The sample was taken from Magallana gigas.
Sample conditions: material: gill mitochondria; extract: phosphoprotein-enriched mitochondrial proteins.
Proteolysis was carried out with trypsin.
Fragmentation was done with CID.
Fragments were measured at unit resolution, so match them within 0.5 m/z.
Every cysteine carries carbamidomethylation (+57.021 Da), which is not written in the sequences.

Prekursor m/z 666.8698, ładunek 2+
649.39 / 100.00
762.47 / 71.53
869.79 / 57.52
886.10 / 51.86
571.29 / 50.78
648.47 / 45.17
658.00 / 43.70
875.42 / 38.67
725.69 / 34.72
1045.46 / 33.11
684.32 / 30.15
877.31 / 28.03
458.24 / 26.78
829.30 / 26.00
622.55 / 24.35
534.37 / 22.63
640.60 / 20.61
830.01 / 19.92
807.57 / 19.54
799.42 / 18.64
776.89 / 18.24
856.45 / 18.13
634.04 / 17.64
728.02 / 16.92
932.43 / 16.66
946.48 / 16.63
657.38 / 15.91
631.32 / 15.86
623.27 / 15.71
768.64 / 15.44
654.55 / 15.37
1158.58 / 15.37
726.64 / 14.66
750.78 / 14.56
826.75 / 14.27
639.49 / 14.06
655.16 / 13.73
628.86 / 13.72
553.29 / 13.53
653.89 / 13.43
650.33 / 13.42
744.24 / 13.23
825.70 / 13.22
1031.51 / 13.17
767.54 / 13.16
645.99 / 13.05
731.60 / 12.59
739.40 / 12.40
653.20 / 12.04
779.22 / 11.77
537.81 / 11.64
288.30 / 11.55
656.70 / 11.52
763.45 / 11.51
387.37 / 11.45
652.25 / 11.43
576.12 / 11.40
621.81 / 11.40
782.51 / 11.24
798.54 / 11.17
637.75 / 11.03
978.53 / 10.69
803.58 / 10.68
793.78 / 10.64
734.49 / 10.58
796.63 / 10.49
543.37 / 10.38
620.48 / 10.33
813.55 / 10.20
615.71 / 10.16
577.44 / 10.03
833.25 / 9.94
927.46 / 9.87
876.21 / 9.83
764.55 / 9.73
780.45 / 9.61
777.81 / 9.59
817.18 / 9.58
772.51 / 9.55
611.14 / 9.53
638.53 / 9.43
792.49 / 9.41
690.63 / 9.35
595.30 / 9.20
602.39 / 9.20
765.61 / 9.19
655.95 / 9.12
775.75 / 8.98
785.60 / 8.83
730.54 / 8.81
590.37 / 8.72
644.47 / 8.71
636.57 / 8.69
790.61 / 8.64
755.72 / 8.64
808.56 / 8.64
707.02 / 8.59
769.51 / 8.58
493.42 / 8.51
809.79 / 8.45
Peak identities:
y2 288.30
y3 387.37
y4 534.37
y5 649.39
y6 762.47
y7 875.42
b4 458.24
b5 571.29
b6 684.32
b7 799.42
b8 946.48
b9 1045.46
b10 1158.58
y5-H2O 631.32
b5-H2O 553.29
p-H2O(2+) 658.00
y5+i 650.33
y6+i 763.45
Leading candidate: [-17.0265]-QFAQILDFVLR
Assignment confidence: firm
Molecular formula: C64H97N15O16 | Calculated monoisotopic mass: 1331.7238 Da | Share of listed intensity explained: 32% | Backbone bonds with an ion: 7 of 10 | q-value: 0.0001 | Order not fixed by the main ion series: Q1-Q4